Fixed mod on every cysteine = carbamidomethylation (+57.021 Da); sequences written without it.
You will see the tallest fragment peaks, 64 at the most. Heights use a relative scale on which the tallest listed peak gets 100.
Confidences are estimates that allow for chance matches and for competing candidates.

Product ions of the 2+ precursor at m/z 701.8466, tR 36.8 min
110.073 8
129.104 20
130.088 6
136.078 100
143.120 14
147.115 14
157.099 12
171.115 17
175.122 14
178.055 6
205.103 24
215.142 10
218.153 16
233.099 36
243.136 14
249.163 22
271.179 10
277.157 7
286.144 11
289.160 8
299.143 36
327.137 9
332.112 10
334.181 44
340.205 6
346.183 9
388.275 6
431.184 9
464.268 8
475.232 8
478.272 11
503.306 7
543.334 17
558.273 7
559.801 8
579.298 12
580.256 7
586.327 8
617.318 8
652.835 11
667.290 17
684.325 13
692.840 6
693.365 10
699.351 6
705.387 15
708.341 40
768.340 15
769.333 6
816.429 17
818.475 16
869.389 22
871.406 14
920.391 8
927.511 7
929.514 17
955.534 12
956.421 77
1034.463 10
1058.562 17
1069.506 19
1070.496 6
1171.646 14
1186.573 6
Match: GIYISTTSACSSR
Chance of being right: 0.99
Chemical formula: C57H95N17O22S; Mass error: +16.3 ppm; Explained intensity: 35%; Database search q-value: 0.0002; Neutral mass: 1401.679 Da; Order not shown by the fragments: G1-I2, A9-S12
Peak labels:
m/z 175.122: y1
m/z 580.256: y5
m/z 667.290: y6
m/z 768.340: y7
m/z 869.389: y8
m/z 956.421: y9
m/z 1069.506: y10
m/z 171.115: b2
m/z 334.181: b3
m/z 143.120: a2
m/z 692.840: precursor-H2O^2
m/z 136.078: immonium Y
Likely also present: TMIELDGTPNKGK, charge 2, m/z 702.37; its peaks: y1 147.115, b2 233.099, b3 346.183, y5 543.334, y8 816.429, y9 929.514, y10 1058.562, y11 1171.646

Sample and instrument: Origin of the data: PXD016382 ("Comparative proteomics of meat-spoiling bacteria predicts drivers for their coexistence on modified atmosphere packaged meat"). Recorded for this sample: material: bacterial cells; medium: meat simulation medium; time: exponential growth phase. The protease here was trypsin. Instrument: Q Exactive HF-X; fragmentation: HCD.